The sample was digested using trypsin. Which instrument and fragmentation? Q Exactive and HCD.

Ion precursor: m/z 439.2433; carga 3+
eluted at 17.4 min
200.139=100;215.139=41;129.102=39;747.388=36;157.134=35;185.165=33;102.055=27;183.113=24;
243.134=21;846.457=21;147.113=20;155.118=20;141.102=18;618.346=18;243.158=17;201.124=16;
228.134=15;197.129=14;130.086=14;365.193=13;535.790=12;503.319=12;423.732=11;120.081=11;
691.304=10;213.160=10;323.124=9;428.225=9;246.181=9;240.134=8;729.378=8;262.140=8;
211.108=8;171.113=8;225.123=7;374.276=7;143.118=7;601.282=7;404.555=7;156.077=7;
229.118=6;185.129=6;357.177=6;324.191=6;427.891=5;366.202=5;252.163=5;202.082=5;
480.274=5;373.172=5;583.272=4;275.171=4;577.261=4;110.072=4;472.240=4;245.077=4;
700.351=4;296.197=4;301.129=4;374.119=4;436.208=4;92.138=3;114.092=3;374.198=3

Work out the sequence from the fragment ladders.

The neutral mass is 1314.708 Da for the 3+ precursor at m/z 439.2433.

From a start of water plus a proton (19.018), the y ions read from the C-terminal end:
y1 147.113: +128.095 = K
y2 246.181: +99.068 = V
y3 374.276: +128.095 = K
y4 503.319: +129.043 = E
y5 618.346: +115.027 = D
y6 747.388: +129.042 = E
y7 846.457: +99.069 = V
Step from the last y ion to MH+: 469.26 = residues left unassigned

Beginning at a proton (1.007), read the b ions from the N-terminus:
b2 228.134: +227.127 = possibly A + R, or L/I + N, or Q + V (order not shown)
b3 357.177: +129.043 = E

Given the precursor mass, the b ion at 357.177 and the y ion at 846.457 break bonds that are 113.09 apart: L/I

Sequence with mass gaps: <gap 227.127>ELVEDEKVK. Read L as L or I.

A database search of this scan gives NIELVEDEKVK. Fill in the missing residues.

Gap 227.127 -> NI (227.127)
The peptide's calculated mass is 1314.703 Da.

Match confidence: very high
Labelled peaks: 102.06 (immonium E), 129.10 (y1-H2O), 130.09 (y1-NH3), 147.11 (y1), 185.17 (LV-CO internal), 200.14 (a2), 201.12 (VE-CO internal), 211.11 (b2-NH3), 213.16 (LV internal), 215.14 (IE-CO internal), 225.12 (IE-H2O internal), 228.13 (b2), 229.12 (VE internal), 243.13 (IE internal), 243.16 (y4-H2O++), 245.08 (ED internal), 246.18 (y2), 252.16 (y4++), 357.18 (b3), 365.19 (y6-H2O++), 373.17 (DEK internal), 374.12 (EDE internal), 374.20 (y6++), 374.28 (y3), 423.73 (y7++), 472.24 (DEKV internal), 480.27 (y8++), 503.32 (y4), 535.79 (y9-H2O++), 618.35 (y5), 729.38 (y6-H2O), 747.39 (y6), 846.46 (y7)